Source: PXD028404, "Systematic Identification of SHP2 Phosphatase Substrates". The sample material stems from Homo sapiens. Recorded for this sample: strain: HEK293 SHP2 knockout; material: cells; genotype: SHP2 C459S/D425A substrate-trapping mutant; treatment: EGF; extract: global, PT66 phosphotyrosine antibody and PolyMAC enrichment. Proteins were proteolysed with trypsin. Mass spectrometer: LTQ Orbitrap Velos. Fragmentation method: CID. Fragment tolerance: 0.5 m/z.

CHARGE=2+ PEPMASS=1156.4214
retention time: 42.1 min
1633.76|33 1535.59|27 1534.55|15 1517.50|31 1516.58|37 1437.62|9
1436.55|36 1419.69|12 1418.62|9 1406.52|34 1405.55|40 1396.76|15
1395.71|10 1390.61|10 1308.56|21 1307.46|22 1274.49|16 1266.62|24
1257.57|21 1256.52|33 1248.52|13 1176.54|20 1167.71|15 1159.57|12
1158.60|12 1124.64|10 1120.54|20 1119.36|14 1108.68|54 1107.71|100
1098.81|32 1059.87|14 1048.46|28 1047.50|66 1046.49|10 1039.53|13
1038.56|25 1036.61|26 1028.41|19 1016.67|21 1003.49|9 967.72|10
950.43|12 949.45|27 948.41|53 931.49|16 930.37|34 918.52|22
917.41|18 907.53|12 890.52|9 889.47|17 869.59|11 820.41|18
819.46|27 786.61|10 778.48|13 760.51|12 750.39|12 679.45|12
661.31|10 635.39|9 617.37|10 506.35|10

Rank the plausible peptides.
FGESEEVEMEVES[Phospho]DEEDDK
Reliability: 0.99

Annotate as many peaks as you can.
506.35 -> y4, 617.37 -> y5-18, 635.39 -> y5, 661.31 -> b6-18, 679.45 -> b6, 750.39 -> y6, 760.51 -> b7-18, 778.48 -> b7, 819.46 -> y7-98, 820.41 -> y7-98 iso1, 889.47 -> b8-18, 890.52 -> b8-18 iso1, 907.53 -> b8, 917.41 -> y7, 948.41 -> y8-98, 949.45 -> y8-98 iso1, 1028.41 -> y8-18, 1038.56 -> b9, 1039.53 -> b9 iso1, 1046.49 -> y8, 1047.50 -> y9-98, 1048.46 -> y9-98 iso1, 1107.71 -> precursor-98^2+, 1167.71 -> b10, 1176.54 -> y10-98, 1248.52 -> b11-18, 1266.62 -> b11, 1274.49 -> y10, 1307.46 -> y11-98, 1308.56 -> y11-98 iso1, 1395.71 -> b12, 1405.55 -> y11, 1406.52 -> y11 iso1, 1436.55 -> y12-98, 1437.62 -> y12-98 iso1, 1534.55 -> y12, 1535.59 -> y13-98, 1633.76 -> y13

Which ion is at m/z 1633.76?
The ion y13 gives the peak at m/z 1633.76; it corresponds to the last 13 residues (VEMEVESDEEDDK), charge 1+.

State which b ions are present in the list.
b6, b7, b8, b9, b10, b11 and b12.

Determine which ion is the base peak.
Peak at m/z 1107.71, assigned precursor-98^2+: the whole peptide after loss of phosphoric acid.

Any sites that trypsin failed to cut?
No site was missed.